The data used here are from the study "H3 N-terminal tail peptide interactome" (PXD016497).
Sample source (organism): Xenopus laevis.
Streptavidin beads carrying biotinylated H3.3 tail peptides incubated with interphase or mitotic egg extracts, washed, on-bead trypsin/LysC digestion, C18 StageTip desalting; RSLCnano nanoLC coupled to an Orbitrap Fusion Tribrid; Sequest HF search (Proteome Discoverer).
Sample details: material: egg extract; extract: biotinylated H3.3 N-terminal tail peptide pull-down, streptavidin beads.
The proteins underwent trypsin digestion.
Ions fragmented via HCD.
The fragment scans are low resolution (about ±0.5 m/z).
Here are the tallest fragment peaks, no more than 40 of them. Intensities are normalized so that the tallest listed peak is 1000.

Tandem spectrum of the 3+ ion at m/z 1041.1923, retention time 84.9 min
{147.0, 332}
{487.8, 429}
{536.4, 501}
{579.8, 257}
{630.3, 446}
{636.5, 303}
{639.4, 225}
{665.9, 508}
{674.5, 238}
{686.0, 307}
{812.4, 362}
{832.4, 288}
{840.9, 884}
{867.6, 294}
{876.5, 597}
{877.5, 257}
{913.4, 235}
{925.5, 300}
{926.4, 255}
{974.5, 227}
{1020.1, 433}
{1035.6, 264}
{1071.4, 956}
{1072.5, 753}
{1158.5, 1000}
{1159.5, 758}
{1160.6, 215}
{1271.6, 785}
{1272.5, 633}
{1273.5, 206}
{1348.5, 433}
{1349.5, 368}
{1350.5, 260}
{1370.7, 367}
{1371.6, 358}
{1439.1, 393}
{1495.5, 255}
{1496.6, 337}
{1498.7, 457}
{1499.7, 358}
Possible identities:
- SGEGM[Oxidation]GIRLDSASAFQGAVISPHYDSLLVK (0.90)
PTMs: oxidation on M5 | Molecular formula: C136H217N37O45S | Intensity explained: 72% | Precursor neutral mass: 3120.555 Da | Order taken from the database: S1-S13, H23-L28
Fragment matches: 147.0 -> y1+, 974.5 -> y8+, 487.8 -> y8++, 1071.4 -> y9+, 536.4 -> y9++, 1158.5 -> y10+, 579.8 -> y10++, 1271.6 -> y11+, 636.5 -> y11++, 1370.7 -> y12+, 686.0 -> y12++, 1498.7 -> y14+, 639.4 -> b13++, 1348.5 -> b14+, 1495.5 -> b15+, 812.4 -> b16++, 840.9 -> b17++, 876.5 -> b18++, 1439.1 -> b28++, 867.6 -> b18-H2O++, 674.5 -> b14++ or y6+, 1072.5 -> y9+ isotope, 1272.5 -> y11+ isotope, 1349.5 -> b14+ isotope, 1371.6 -> y12+ isotope, 1499.7 -> y14+ isotope